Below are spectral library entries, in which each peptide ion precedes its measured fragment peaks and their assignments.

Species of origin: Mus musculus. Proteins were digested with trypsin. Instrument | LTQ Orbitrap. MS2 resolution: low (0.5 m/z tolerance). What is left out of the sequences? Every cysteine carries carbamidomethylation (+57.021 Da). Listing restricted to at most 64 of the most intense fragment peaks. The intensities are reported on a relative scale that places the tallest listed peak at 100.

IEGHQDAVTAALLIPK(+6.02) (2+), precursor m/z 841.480
1436.77:4
1433.88:9 <b14 13C>
1432.79:100 <b14>
1415.57:5
1414.61:6
1319.65:37 <b13>
1301.82:4 <b13-H2O>
1245.69:22 <y12>
1206.43:24 <b12>
1190.72:8
1117.59:18 <y11>
1094.62:3 <b11 13C>
1093.62:16 <b11>
1022.30:5
1002.48:11 <y10>
951.36:3 <b9>
931.65:10 <y9>
850.50:5 <b8>
832.62:41
831.80:22
824.59:25
823.51:51
822.65:18
820.00:12
819.26:13
811.36:5
805.59:4
804.53:4
798.59:37
797.55:30
796.63:5
781.38:9
780.38:7
775.74:4
751.40:13 <b7>
746.40:3
737.52:6
726.59:10
720.41:34 <y14++>
712.13:5
702.92:10
700.76:6
692.03:11 <y13++>
680.46:13 <b6>
660.51:11 <y6>
651.23:6
640.40:3
610.67:7
608.21:4
604.33:3
603.71:11
594.94:10
589.28:5 <y5>
583.29:5
565.38:14 <b5>
547.28:13 <b5-H2O>
538.32:7
537.47:4 <a5>
527.26:4
502.47:4
438.23:4
437.08:5 <b4>
363.36:6 <y3>
250.24:9 <y2>
Confidence: 99%

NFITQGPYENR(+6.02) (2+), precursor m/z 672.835
1169.65:8
1158.57:9
1083.59:37 <y9>
1050.56:6 <b9>
1046.42:7
1045.56:8
1002.68:7
970.54:79 <y8>
969.94:33
918.63:6
917.51:19
899.60:21
869.41:29 <y7>
852.55:6 <y7-NH3>
789.55:6
788.55:16
771.50:11
768.23:9
741.51:74 <y6>
740.55:17 <b7-H2O>
717.61:12
684.49:24 <y5>
664.02:56
663.19:100
661.46:10 <b6>
655.05:49
653.94:15
650.44:11
646.49:7
645.45:9
644.50:9
643.32:12 <b6-H2O>
641.41:11
629.54:12
627.41:9
620.64:7
616.57:6
615.66:10
614.62:6
610.31:6
608.44:11
607.68:7
605.32:10 <b5 13C>
604.23:57 <b5>
600.60:8
587.36:7
586.41:9 <b5-H2O>
580.20:28
579.35:21
557.90:16
542.38:11 <y9++>
521.53:13
514.96:10
476.17:17
475.24:19
425.47:11
375.24:44 <b3>
358.32:8
357.33:9 <b3-H2O>
338.30:11
316.31:7
295.26:6 <y2>
262.05:6 <b2>
234.19:7 <a2>
Confidence: 99%

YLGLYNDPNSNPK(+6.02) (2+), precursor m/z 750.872
1251.42:20 <b11>
1234.61:7 <b11-NH3>
1224.68:53 <y11>
1224.02:15
1167.67:9 <y10>
1054.52:100 <y9>
1053.71:16
891.56:59 <y8>
890.56:12
839.30:25 <b7>
822.33:8 <b7-NH3>
777.36:38 <y7>
776.29:5
742.08:30 <prec-H2O++>
741.30:18
736.29:5
734.31:5
733.31:60
732.33:40
728.37:6
724.44:13 <b6>
720.55:8
719.39:7
715.47:7
714.55:7
708.52:7
707.52:83
706.57:9
679.35:5
662.53:60 <y6>
661.85:14
660.75:6
659.48:5
657.37:5
656.67:5
648.32:6
647.27:6
628.08:6
618.35:48
617.63:14
612.76:21 <y11++>
610.40:12 <b5>
603.85:9 <y11-H2O++>
600.30:47
599.15:8
595.47:6
590.40:6
582.37:17 <a5>
565.26:9 <y5>
547.37:12 <y5-H2O>
546.03:6
529.20:8
527.92:14 <y9++>
516.37:73
515.21:41
497.24:6
447.15:10 <b4>
446.27:6 <y8++>
419.33:20 <a4>
364.30:5 <y3>
334.16:15 <b3>
277.16:11 <b2>
250.27:5
249.13:13 <a2>
Confidence: 99%

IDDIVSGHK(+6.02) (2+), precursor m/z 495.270
877.50:3 <y8 13C>
876.43:18 <y8>
858.45:2 <y8-H2O>
837.38:10 <b8>
762.33:8 <y7 13C>
761.42:48 <y7>
760.63:7
743.44:5 <y7-H2O>
647.45:2 <y6 13C>
646.39:16 <y6>
628.30:2 <y6-H2O>
618.52:3
609.32:2
556.20:4 <b5>
534.40:5 <y5 13C>
533.38:50 <y5>
532.45:4
528.18:2
526.21:3
515.33:10 <y5-H2O>
486.30:100 <prec-H2O++>
482.94:4
478.42:2
477.32:72
473.18:2
471.37:5
464.78:5
461.03:2
459.93:4
459.30:12
458.64:6
457.21:6
455.98:6
452.42:2
450.20:5
446.26:5
443.17:4
441.02:3
438.84:19 <y8++>
435.40:3 <y4 13C>
434.27:29 <y4>
433.56:3
430.19:3
429.25:13 <a4>
423.30:40
416.33:4 <y4-H2O>
414.01:2
411.18:6
406.24:3
405.20:9
381.35:43 <y7++>
351.34:3
350.35:4
347.12:6 <y3>
344.18:20 <b3>
332.30:3
329.21:2
328.22:2
277.18:2
275.34:3
261.17:12
229.12:14 <b2>
201.20:10 <a2>
183.10:6
Confidence: 99%